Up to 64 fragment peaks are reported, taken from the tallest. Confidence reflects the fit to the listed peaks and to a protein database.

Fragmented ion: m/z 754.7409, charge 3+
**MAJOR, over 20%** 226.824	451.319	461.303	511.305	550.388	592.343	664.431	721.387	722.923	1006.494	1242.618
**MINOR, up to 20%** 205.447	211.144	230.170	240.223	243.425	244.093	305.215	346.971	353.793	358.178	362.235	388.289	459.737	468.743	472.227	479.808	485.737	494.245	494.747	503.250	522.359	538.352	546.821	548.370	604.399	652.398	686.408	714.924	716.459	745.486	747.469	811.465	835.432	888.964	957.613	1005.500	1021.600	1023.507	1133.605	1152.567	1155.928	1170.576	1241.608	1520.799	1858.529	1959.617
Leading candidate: [TMTpro]-GVMENTSFAPLM[Oxidation]NVK[TMTpro]
Match confidence: 0.99
Mods: a TMTpro tag on the N-terminus, oxidation on M12 and a TMTpro tag on K15; Formula: C87[13C]14H166N20[15N]4O29S2; Monoisotopic mass: 2261.2045 Da; Precursor error: -1.6 ppm; Explained intensity: 53%; Protein: Thiamine ABC transporter (thiB, Q6MQ87); Observed mass: 2261.201 Da; Stretches of unproven order: T6-S7, P10-L11
Peak annotations: 451.319: y1 +K[TMTpro] | 550.388: y2 +V | 664.431: y3 +N | 811.465: y4 +M[Oxidation] | 1021.600: y6 +PL | 511.305: y6^2+ | 546.821: y7^2+ +A | 362.235: b1 +[TMTpro]-G | 461.303: b2 +V | 592.343: b3 +M | 721.387: b4 +E | 835.432: b5 +N | 1023.507: b7 +TS | 1170.576: b8 +F | 1241.608: b9 +A | 747.469: y4-64 | 1005.500: b7-18 | 1152.567: b8-18 | 211.144: PL internal | 244.093: EN internal | 358.178: PLM[Oxidation] internal | 305.215: cleaved tag | 1006.494: b7-18 iso1 | 1242.618: b9 iso1

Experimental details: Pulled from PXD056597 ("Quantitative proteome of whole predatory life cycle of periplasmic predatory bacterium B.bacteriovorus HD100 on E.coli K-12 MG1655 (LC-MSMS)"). The biological source of the sample is Bdellovibrio bacteriovorus HD100. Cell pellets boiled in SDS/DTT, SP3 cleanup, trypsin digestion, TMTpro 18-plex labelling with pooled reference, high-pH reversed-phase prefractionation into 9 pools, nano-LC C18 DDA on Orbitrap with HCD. Proteolysis was carried out with trypsin. Instrument for these spectra: Orbitrap Fusion Lumos.